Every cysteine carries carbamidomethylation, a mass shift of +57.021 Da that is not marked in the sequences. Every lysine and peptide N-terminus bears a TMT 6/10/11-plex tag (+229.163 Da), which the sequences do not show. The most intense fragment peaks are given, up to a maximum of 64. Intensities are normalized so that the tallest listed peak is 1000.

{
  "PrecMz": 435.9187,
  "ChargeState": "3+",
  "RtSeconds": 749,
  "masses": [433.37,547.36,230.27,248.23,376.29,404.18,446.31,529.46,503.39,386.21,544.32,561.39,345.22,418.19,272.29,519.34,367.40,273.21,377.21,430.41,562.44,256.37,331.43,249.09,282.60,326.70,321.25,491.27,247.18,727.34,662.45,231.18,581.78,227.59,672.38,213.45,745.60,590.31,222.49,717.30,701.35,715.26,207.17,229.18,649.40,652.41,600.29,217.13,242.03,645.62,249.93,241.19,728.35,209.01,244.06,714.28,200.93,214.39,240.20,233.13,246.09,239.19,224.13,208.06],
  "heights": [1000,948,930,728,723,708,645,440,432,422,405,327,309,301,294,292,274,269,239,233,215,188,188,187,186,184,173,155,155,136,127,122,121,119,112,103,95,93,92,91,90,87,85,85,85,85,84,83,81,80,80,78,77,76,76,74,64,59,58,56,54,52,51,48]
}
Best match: DTTPTQGK
Chance of being right: 99%
Not ruled out: none found
Elemental formula: C50[13C]8H98N12[15N]2O19
Precursor mass error: +0.1 ppm
Bond coverage: 7 of 7
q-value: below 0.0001
Protein: Sucrase-isomaltase, intestinal (Mgam2-ps, A0A571BDS5)
Protein's organism: Mus musculus
Marked peaks: b1 at 345.22, y1 at 376.29, y1 M+1 at 377.21, a2 at 418.19, y2 at 433.37, b2 at 446.31, a3 at 519.34, b3 at 547.36, y3 at 561.39, y4 at 662.45

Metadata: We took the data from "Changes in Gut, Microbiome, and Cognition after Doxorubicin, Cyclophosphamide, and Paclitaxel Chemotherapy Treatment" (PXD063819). The sample analysed here came from Mus musculus. The digesting enzyme was trypsin. MS/MS acquired on Orbitrap Eclipse. The fragment scans are low resolution (about ±0.5 m/z).